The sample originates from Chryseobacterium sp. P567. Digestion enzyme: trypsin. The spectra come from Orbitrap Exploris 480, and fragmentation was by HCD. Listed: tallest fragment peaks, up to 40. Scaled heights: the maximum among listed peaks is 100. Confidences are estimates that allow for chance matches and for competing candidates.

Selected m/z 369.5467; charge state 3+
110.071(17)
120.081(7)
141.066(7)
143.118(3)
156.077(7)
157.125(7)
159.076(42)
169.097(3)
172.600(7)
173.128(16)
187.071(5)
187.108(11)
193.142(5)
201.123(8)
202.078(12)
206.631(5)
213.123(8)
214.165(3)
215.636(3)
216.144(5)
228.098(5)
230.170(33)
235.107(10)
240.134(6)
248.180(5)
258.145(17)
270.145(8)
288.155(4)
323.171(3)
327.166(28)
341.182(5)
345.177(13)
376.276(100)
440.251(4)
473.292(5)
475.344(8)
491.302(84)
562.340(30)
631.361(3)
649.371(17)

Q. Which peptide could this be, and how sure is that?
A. SAVSISADK[+229.1629]
How sure: 0.99

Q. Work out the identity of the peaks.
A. 376.276 y1 | 491.302 y2 | 562.340 y3 | 649.371 y4 | 159.076 b2 | 258.145 b3 | 345.177 b4 | 473.292 y2-H2O | 631.361 y4-H2O | 141.066 b2-H2O | 240.134 b3-H2O | 327.166 b4-H2O | 440.251 b5-H2O | 169.097 internal-VS-H2O | 173.128 internal-SI-CO | 187.071 internal-AD | 187.108 internal-VS | 201.123 internal-SI | 270.145 internal-SIS-H2O | 288.155 internal-SIS | 230.170 tag ion

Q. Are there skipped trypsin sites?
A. None were missed.

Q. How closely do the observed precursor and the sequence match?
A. The theoretical value, m/z 369.5467, yields a relative error of +0.1 ppm.

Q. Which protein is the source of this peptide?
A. Large ribosomal subunit protein uL15 (rplO, A0A1Z3W7E7, Chryseobacterium indologenes), residues 122 to 130 (not unique: other genes encoding it, 1).